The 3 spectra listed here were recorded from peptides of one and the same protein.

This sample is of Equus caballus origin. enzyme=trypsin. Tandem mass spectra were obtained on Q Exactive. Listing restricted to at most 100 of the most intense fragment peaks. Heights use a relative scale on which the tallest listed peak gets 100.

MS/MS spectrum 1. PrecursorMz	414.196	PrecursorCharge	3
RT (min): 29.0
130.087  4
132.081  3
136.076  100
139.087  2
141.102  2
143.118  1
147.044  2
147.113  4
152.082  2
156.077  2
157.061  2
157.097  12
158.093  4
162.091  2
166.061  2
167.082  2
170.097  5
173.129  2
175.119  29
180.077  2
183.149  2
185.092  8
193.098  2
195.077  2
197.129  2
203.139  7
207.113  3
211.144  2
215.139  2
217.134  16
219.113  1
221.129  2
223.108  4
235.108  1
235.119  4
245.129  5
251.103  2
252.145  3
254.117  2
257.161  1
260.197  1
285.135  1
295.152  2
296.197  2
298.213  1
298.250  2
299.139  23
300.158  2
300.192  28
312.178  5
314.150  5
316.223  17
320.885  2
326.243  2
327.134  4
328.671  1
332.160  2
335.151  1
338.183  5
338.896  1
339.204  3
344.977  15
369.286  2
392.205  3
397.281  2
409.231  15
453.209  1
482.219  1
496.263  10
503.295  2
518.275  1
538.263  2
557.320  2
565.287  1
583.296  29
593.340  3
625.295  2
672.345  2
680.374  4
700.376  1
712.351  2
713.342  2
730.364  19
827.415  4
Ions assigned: imm(Y) 136.076 | y5 583.296 | y1 175.119 | a2 299.139 | y6 730.364 | int. PF-CO 217.134 | y3 409.231 | int. SP-CO 157.097 | y4 496.263 | int. SP 185.092 | int. PF 245.129 | y2 312.178 | int. SPF-H2O 314.150 | y1-NH3 158.093 | b2 327.134 | y7 827.415 | int. YS-CO 223.108 | int. PH 235.119 | int. FS-CO 207.113 | y3-NH3 392.205 | int. SPF 332.160 | int. YS 251.103 | int. SP-H2O 167.082 | y2-NH3 295.152 | y6-NH3 713.342 | y6-H2O 712.351 | y5-H2O 565.287 | int. FS 235.108
Best match: YYSPFSSPHR
Conf.: 99%

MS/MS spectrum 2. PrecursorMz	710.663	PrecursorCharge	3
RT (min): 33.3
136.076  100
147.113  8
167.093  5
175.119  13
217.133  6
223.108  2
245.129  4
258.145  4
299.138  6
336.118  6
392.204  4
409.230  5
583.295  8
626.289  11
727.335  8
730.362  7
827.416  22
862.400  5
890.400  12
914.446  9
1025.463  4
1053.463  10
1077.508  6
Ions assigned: imm(Y) 136.076 | y7 827.416 | y1 175.119 | b7 890.400 | b5 626.289 | b8 1053.463 | y8 914.446 | y5 583.295 | b6 727.335 | y6 730.362 | y9 1077.508 | int. PF-CO 217.133 | y3 409.230 | a7 862.400 | int. PF 245.129 | a8 1025.463 | y3-NH3 392.204
Best match: REPQDTYYYSPFSSPHR
Conf.: 99%

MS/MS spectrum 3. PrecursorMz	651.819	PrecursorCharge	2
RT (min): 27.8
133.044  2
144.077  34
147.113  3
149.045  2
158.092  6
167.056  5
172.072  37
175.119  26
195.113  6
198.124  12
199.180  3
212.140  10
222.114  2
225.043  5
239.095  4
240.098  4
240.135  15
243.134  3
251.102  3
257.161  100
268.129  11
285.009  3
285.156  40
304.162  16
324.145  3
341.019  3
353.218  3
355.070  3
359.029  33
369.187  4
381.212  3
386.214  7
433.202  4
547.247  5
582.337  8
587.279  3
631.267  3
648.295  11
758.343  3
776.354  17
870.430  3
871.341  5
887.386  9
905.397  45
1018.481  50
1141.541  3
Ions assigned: a2 257.161 | y8 1018.481 | y7 905.397 | b2 285.156 | b1 172.072 | a1 144.077 | y1 175.119 | y6 776.354 | y2 304.162 | b2-NH3 268.129 | y5 648.295 | y7-H2O 887.386 | y1-NH3 158.092 | y4 547.247 | y3 433.202 | y6-H2O 758.343 | int. IE 243.134 | y5-NH3 631.267 | b3-NH3 381.212 | b7 870.430
Best match: (cam)-NLIEQTNEER
Conf.: 85%

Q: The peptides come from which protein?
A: Clusterin (CLU, Q29482).

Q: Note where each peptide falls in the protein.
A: NLIEQTNEER (57-66), REPQDTYYYSPFSSPHR (197-213), YYSPFSSPHR (204-213).

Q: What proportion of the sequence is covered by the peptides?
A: The coverage comes to 27 of 449 residues, or 6%.